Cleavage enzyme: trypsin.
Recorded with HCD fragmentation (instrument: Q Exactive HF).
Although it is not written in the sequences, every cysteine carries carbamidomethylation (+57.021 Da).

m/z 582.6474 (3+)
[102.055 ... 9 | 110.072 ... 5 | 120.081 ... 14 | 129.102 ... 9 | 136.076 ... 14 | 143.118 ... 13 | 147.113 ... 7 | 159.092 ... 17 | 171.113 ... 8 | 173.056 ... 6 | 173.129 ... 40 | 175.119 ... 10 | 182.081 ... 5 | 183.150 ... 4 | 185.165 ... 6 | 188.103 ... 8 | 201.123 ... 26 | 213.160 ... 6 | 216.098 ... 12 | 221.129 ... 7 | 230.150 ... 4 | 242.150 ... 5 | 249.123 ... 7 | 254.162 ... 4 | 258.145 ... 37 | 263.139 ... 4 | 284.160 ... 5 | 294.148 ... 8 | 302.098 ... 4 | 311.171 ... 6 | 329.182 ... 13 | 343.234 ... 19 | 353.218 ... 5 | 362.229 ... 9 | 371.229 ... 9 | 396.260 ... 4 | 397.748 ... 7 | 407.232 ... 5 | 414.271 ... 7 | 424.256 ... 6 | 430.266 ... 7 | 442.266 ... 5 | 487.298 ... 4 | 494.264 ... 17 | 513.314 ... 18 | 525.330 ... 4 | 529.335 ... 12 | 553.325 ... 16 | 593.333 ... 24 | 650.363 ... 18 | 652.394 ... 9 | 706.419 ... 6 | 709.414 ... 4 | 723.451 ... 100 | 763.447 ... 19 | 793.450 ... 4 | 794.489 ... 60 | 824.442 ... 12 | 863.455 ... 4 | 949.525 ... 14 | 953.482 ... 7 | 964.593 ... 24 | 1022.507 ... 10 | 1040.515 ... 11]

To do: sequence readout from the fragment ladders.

The precursor sits at m/z 582.6474 with charge 3+, so the neutral mass is 1744.920 Da.

The y series is read from the C-terminus and starts from water plus a proton (19.018):
y1 147.113: +128.095 = K
y2 294.148: +147.035 = M(+15.99)
y3 407.232: +113.084 = L/I
y4 494.264: +87.032 = S
y5 593.333: +99.069 = V
y6 706.419: +113.086 = L/I
y7 793.450: +87.031 = S
Spacing between the final y ion and MH+: 952.48 = residues left unassigned

From the N-terminus, the b series, with one proton (1.007) as its origin:
b2 254.162: +253.155 = a gap, perhaps P + R
b4 553.325: +299.163 = a gap, perhaps L/I + W
b5 652.394: +99.069 = V
b6 709.414: +57.020 = G
b7 824.442: +115.028 = D
b8 953.482: +129.040 = E
b9 1040.515: +87.033 = S

Partial sequence: [gap 253.155][gap 299.163]VGDESLVSLM(+15.99)K. Read L as L or I.

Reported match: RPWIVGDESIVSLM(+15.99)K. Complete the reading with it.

RP accounts for the 253.155 gap (calc. 253.154).
WI accounts for the 299.163 gap (calc. 299.163).
Total: 1744.918 Da calculated, 1744.920 Da from the precursor.

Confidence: 0.99
Fragment ions:
- y(1), 147.11
- y(2), 294.15
- y(3), 407.23
- y(4), 494.26
- y(5), 593.33
- y(6), 706.42
- y(7), 793.45
- b(2), 254.16
- b(4), 553.33
- b(5), 652.39
- b(6), 709.41
- b(7), 824.44
- b(8), 953.48
- b(9), 1040.52
- y(1)-H2O, 129.10
- y(2)-CH4SO, 230.15
- y(3)-CH4SO, 343.23
- y(4)-CH4SO, 430.27
- y(5)-CH4SO, 529.34
- b(9)-H2O, 1022.51
- a(4), 525.33
- Imm-E, 102.06
- Imm-W, 159.09
Apparently also in the isolation window: SLGIAPLPLQR (2+), giving y(1) 175.12, b(2) 201.12, b(3) 258.15, b(4) 371.23, b(5) 442.27, y(4) 513.31, y(6) 723.45, y(7) 794.49, y(9) 964.59